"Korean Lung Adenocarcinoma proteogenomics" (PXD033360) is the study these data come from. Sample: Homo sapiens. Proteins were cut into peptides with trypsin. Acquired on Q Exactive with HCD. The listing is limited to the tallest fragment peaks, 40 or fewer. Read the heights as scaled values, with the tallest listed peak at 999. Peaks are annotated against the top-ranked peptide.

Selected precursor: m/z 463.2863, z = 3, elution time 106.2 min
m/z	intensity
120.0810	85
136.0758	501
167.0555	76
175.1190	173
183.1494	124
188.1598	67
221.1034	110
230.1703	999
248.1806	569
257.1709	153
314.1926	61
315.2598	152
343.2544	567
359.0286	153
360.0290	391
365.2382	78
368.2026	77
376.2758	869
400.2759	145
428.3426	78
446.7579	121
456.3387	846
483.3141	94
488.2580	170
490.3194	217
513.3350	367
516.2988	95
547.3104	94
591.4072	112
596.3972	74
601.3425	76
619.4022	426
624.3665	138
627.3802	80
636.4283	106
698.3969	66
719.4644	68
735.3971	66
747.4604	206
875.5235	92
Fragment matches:
- y1, 376.2758
- y2, 513.3350
- y2 2+, 257.1709
- b1, 343.2544
- b2, 456.3387
- b3, 619.4022
- b4, 747.4604
- b5, 875.5235
- y3-NH3, 624.3665
- a1, 315.2598
- a2, 428.3426
- a3, 591.4072
- a4, 719.4644
- Imm-Y, 136.0758
- whole tag, 230.1703
Possible identities:
1) [TMT6plex]-LLYQQHK[TMT6plex] - firm
Matched intensity: 62%; Taxon: Homo sapiens